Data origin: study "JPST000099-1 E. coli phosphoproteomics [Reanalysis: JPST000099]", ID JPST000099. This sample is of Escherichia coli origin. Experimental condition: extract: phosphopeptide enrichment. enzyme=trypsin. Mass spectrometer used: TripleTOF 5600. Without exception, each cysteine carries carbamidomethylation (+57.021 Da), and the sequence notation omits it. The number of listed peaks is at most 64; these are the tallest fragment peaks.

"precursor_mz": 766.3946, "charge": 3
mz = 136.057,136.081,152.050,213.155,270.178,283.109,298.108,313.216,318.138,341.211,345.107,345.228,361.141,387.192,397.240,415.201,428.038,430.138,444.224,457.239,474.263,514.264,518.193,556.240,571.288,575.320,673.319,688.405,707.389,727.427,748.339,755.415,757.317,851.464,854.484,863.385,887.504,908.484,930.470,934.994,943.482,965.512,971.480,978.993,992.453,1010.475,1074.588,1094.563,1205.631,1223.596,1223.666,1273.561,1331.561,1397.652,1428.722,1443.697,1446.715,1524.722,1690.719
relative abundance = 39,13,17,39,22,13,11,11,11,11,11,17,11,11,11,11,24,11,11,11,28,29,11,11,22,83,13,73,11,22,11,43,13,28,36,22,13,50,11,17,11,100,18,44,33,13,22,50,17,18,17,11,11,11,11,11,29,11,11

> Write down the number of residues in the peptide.
Number of residues: 22.

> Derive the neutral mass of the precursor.
The m/z less the proton mass (1.00728), all multiplied by 3, is 2296.162 Da.

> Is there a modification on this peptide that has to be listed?
No reportable modification.

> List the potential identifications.
LVGAPPGYVGYEEGGYLTEAVR
Match probability: 0.99

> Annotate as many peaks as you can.
mz,ion
965.512,y9
575.320,y5
688.405,y6
908.484,y8
1094.563,y10
978.993,y18^2
755.415,b8
854.484,b9
1446.715,b15
851.464,y7
474.263,y4
1074.588,b11
270.178,b3
571.288,int PPGYVG
1223.596,y11
345.228,y3
457.239,y4-NH3
930.470,y17^2
1443.697,y13
415.201,int PPGY
1524.722,y14-H2O

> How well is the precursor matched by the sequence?
The theoretical value, m/z 766.3865, yields a relative error of +10.6 ppm.